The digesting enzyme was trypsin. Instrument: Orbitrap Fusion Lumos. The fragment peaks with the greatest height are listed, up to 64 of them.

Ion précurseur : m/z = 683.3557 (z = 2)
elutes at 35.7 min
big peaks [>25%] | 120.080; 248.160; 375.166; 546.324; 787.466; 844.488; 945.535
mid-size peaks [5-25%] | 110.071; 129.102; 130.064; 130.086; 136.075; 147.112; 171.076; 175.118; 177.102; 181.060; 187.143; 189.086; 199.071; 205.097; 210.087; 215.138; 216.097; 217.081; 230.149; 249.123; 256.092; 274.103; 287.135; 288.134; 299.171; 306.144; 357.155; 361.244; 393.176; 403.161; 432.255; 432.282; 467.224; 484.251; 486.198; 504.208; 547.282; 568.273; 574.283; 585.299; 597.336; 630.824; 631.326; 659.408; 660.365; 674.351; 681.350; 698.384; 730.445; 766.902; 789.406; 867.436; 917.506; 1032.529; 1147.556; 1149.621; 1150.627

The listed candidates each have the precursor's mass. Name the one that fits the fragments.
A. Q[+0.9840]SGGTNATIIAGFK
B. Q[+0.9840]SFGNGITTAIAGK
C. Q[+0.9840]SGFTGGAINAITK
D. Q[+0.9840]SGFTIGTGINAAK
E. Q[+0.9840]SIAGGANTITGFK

Final answer: C, Q[+0.9840]SGFTGGAINAITK. In terms of matched b and y ions, the counts are 4 for A, 4 for B, 13 for C, 6 for D and 3 for E.

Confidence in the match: very high, 99%
Fragment ions: 120.08 (Imm-F); 844.49 (y9); 945.54 (y10); 248.16 (y2); 546.32 (y5); 787.47 (y8); 129.10 (y1-H2O); 177.10 (internal-GF-CO); 274.10 (b3); 393.18 (internal-SGFT); 504.21 (b5-H2O); 659.41 (y6); 256.09 (b3-H2O); 147.11 (y1); 361.24 (y3); 299.17 (internal-AIN); 199.07 (b2-H2O); 432.28 (y4); 189.09 (a2); 217.08 (b2); 730.45 (y7); 216.10 (internal-TGG); 403.16 (b4-H2O); 288.13 (internal-GFT-H2O); 130.09 (y1-NH3); 1150.63 (y12 isotope); 1149.62 (y12); 249.12 (internal-FT); 287.14 (internal-TGGA); 187.14 (internal-IT-CO); 215.14 (internal-IT); 230.15 (y2-H2O); 205.10 (internal-GF); 306.14 (internal-GFT); 674.35 (parent-H2O++)